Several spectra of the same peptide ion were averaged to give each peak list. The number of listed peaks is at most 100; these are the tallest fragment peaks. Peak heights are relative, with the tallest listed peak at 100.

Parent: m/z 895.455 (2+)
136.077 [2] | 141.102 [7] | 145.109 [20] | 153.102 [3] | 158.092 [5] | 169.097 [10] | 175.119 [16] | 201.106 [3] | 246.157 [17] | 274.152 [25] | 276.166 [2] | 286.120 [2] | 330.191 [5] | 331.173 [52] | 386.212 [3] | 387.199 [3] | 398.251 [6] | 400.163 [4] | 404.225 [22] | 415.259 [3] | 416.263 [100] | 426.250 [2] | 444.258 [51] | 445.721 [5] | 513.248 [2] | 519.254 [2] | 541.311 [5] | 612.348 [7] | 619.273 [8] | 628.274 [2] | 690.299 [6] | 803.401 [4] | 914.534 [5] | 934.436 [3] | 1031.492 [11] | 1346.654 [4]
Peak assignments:
- internal PA-CO, 141.102
- tag ion, 145.109
- y1-NH3, 158.092
- internal PA, 169.097
- y1, 175.119
- a1, 246.157
- b1, 274.152
- y2, 276.166
- internal PMG, 286.120
- b2, 331.173
- y3-H2O, 386.212
- y3-NH3, 387.199
- internal PMGN, 400.163
- y3, 404.225
- a3, 416.263
- b3-H2O, 426.250
- b3, 444.258
- internal PMGNI, 513.248
- y4, 519.254
- b4, 541.311
- b5, 612.348
- internal PMGNID, 628.274
- y7, 803.401
- y8, 934.436
- y9, 1031.492
- y12, 1346.654
Proposed sequence: (+144.10)-EGLPAFPMGNIDQTR (prob. 99%)
Molecular formula: C75[13C]3H124N21[15N]O24S
Bonds covered: 12 of 14
Protein match: Ketol-acid reductoisomerase, chloroplastic (At3g58610, Q05758)

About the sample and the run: In terms of species, the sample is from Arabidopsis thaliana. The technique used to fragment the peptides was HCD.